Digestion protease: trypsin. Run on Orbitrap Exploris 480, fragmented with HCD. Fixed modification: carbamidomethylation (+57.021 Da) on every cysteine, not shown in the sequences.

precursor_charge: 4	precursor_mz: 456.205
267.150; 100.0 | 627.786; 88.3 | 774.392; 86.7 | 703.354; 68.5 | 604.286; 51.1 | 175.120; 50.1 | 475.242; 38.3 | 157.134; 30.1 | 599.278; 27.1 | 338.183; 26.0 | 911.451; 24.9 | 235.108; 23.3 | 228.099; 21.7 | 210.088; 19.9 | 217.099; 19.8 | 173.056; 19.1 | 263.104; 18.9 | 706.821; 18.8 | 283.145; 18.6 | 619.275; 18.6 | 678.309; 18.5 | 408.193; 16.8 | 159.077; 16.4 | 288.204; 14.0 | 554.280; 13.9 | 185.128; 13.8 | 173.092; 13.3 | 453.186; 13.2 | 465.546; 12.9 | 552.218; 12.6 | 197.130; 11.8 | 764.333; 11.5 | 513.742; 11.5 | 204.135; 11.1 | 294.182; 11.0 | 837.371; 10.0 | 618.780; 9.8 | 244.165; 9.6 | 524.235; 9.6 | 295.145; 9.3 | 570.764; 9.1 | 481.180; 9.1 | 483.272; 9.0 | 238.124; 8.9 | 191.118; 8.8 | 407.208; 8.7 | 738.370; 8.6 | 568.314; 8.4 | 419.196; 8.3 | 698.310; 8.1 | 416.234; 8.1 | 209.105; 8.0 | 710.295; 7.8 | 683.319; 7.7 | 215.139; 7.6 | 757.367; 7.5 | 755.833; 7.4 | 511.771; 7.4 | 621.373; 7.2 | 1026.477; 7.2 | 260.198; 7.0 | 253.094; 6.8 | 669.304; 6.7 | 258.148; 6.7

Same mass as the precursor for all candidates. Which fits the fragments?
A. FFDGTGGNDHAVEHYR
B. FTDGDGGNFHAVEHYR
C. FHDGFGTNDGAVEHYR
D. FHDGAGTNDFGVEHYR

A; FFDGTGGNDHAVEHYR.

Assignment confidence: very high
Ions assigned: 159.08 -> int GT, 173.06 -> int DG, 175.12 -> y1, 209.11 -> int HA, 235.11 -> int FD-CO, 238.12 -> y3^2, 253.09 -> int DH, 263.10 -> int FD, 267.15 -> a2, 295.15 -> b2, 338.18 -> y2, 475.24 -> y3, 513.74 -> y8^2, 570.76 -> y9^2, 599.28 -> y10^2, 604.29 -> y4, 618.78 -> y11-H2O^2, 619.28 -> y11-NH3^2, 627.79 -> y11^2, 669.30 -> y12-H2O^2, 678.31 -> y12^2, 698.31 -> y13-NH3^2, 703.35 -> y5, 706.82 -> y13^2, 757.37 -> y6-NH3, 764.33 -> y14^2, 774.39 -> y6, 911.45 -> y7, 1026.48 -> y8